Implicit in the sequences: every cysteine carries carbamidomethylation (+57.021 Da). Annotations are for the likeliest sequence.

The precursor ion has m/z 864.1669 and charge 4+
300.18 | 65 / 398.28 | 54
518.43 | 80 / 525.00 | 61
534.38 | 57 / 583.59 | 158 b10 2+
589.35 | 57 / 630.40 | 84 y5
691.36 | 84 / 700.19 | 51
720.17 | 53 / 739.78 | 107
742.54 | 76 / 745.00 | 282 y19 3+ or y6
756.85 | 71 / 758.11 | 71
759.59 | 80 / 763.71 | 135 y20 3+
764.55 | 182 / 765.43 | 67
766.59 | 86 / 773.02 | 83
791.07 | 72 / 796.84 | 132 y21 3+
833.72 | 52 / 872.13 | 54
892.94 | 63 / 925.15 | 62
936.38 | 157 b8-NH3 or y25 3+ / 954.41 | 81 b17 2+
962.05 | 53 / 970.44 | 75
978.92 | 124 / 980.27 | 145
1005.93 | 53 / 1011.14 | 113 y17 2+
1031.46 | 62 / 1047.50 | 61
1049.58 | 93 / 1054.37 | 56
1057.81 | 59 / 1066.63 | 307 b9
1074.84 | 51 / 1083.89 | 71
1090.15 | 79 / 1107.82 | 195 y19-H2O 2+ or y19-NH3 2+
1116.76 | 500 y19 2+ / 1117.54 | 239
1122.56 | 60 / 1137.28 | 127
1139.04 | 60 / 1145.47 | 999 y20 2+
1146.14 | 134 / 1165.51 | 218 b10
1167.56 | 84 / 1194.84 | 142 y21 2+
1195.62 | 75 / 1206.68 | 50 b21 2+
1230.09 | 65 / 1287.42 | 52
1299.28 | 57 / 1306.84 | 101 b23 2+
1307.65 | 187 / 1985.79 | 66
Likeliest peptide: (+27.99)-FSCKPGFTIVGPNSVQCYHFGLSPDLPICK
P(correct): 20%
Other candidates: FSCK(+27.99)PGFTIVGPNSVQCYHFGLSPDLPICK (5%)
Precursor neutral mass: 3452.638 Da

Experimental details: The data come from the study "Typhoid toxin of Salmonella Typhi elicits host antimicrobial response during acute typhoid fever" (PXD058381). The analysed material came from Homo sapiens. Recorded for this sample: material: blood plasma, immunodepleted of 14 abundant proteins. The proteins had been digested by trypsin. Instrument: LTQ Orbitrap Elite; fragmentation: CID. Fragments were measured at unit resolution, so match them within 0.5 m/z.